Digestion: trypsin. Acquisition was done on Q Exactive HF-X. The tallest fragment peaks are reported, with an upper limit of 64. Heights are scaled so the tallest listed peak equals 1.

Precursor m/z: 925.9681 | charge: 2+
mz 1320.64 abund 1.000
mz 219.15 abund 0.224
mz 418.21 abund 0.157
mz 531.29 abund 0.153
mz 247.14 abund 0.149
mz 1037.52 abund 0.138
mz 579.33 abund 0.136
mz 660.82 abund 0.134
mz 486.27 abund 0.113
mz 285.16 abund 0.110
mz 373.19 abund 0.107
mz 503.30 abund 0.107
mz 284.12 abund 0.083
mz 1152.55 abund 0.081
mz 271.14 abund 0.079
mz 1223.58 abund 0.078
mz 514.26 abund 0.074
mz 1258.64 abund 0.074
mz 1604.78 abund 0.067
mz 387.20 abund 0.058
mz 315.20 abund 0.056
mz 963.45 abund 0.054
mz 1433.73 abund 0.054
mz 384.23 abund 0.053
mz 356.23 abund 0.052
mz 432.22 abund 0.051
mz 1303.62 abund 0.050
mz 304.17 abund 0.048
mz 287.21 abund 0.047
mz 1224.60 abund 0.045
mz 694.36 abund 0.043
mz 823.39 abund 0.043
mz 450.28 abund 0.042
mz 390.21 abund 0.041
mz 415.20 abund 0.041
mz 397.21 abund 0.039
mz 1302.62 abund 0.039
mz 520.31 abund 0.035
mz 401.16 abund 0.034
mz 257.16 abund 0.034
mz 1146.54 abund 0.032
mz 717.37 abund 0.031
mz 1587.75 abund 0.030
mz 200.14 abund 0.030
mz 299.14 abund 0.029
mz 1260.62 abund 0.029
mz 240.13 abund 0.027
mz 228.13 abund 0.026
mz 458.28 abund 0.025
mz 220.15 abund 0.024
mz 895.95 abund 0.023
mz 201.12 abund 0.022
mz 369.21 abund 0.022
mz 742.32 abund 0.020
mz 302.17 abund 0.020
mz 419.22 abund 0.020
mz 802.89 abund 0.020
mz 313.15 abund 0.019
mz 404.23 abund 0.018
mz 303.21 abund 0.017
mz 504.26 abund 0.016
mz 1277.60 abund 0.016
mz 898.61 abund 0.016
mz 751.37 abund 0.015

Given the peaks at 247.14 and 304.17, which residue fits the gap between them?
The distance between the peaks is 57.03, which fits the residue mass of glycine (G), 57.02.

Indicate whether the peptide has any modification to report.
None to report.

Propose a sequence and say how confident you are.
#1 FVGNLPADITEDEFKR (very high, 99%)

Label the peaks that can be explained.
a2 (219.15), b2 (247.14), int. VGN (271.14), int. PAD (284.12), y2 (303.21), b3 (304.17), a4 (390.21), b4 (418.21), y3 (450.28), b5-NH3 (514.26), b5 (531.29), y4 (579.33), y11++ (660.82), y5 (694.36), y12++ (717.37), y14++ (802.89), y6 (823.39), y8 (1037.52), y9 (1152.55), y10 (1223.58), y11-H2O (1302.62), y11-NH3 (1303.62), y11 (1320.64), y12 (1433.73), y14-NH3 (1587.75), y14 (1604.78)

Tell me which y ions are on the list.
y2, y3, y4, y5, y6, y8, y9, y10, y11, y12 and y14.

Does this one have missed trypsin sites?
Yes, 1; the enzyme did not cut after K15.

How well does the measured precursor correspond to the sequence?
m/z calculated: 925.9678. Resulting error: +0.3 ppm.